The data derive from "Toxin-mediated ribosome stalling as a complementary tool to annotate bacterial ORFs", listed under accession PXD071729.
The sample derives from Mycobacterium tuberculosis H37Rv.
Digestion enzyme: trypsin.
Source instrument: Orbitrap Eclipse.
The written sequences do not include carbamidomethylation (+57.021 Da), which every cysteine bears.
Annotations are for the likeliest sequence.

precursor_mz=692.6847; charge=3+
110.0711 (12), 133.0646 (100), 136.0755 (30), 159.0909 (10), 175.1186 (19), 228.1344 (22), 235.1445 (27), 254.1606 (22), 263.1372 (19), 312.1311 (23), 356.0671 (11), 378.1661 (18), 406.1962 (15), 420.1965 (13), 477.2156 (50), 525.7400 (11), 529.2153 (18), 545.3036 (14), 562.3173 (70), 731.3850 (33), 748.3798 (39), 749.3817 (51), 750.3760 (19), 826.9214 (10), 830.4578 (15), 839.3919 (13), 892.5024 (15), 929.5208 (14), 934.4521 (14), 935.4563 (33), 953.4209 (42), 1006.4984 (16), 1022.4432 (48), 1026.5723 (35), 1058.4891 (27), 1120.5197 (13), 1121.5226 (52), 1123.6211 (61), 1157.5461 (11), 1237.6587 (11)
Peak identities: 110.0711 -> immonium H; 136.0755 -> immonium Y; 159.0909 -> immonium W; 175.1186 -> y(1); 312.1311 -> b(3); 420.1965 -> b(8)(2+); 477.2156 -> b(9)(2+); 525.7400 -> b(10)(2+); 545.3036 -> y(5); 562.3173 -> y(10)(2+); 731.3850 -> y(6); 830.4578 -> y(7); 839.3919 -> b(8); 929.5208 -> y(8); 953.4209 -> b(9); 1026.5723 -> y(9); 1123.6211 -> y(10); 1237.6587 -> y(11)
Match: SSHIGYGHNPPVVWAIADR
Match probability: 99%
Calculated mass: 2075.0337 Da | Mass error: -0.7 ppm | Share of listed intensity explained: 44% | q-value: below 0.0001 | Taxon: Mycobacterium tuberculosis
Likely interfering peptide: YVDAWGGMIQSR [z=2] - 263.1372 -> b(2); 378.1661 -> b(3); 748.3798 -> y(7); 934.4521 -> y(8); 1120.5197 -> y(10)